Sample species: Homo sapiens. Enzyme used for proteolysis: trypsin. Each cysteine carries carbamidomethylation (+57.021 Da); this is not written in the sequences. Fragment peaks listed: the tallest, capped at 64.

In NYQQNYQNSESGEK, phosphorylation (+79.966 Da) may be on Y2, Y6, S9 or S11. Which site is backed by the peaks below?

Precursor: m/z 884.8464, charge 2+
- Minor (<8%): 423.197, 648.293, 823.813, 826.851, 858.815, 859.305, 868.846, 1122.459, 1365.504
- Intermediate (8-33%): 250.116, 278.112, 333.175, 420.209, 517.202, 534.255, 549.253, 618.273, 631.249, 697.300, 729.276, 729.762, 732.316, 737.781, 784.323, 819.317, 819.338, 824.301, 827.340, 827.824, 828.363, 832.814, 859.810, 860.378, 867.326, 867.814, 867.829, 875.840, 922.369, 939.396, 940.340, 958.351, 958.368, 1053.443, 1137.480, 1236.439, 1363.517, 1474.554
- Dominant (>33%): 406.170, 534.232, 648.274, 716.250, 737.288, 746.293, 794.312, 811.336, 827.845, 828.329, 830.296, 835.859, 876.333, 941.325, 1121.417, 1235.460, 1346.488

The site is S9, and the peptide is written NYQQNYQNS(+79.97)ESGEK. The fragment evidence, y4+ at 420.209 and y5+ at 549.253, agrees with S9 but not with S11. The modification must be on S9, not on Y6, to fit y6+ at 716.250, b6+ at 811.336 and y7+ at 830.296. Judged by b4+ at 534.232, b5+ at 648.274 and y12++ at 746.293, the fit is to S9 and not to Y2.

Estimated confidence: strong
Close rivals: NYQQNYQNSES(+79.97)GEK (very weak)
Peaks accounted for (first sequence): 333.175 [y3+], 420.209 [y4+], 549.253 [y5+], 716.250 [y6+], 830.296 [y7+], 958.351 [y8+], 1121.417 [y9+], 1235.460 [y10+], 1363.517 [y11+], 746.293 [y12++], 827.824 [y13++], 278.112 [b2+], 406.170 [b3+], 534.232 [b4+], 648.274 [b5+], 811.336 [b6+], 939.396 [b7+], 1053.443 [b8+], 618.273 [y6-H3PO4+], 732.316 [y7-H3PO4+], 860.378 [y8-H3PO4+], 940.340 [y8-H2O+], 941.325 [y8-NH3+], 1137.480 [y10-H3PO4+], 1346.488 [y11-NH3+], 1474.554 [y12-NH3+], 697.300 [y12-H3PO4++], 737.288 [y12-H2O++], 737.781 [y12-NH3++], 819.317 [y13-NH3++], 517.202 [b4-NH3+], 631.249 [b5-NH3+], 794.312 [b6-NH3+], 922.369 [b7-NH3+], 1122.459 [b9-H3PO4+], 250.116 [a2+], 835.859 [precursor-H3PO4++], 875.840 [precursor-H2O++], 876.333 [precursor-NH3++], 828.329 [y13++ M+1]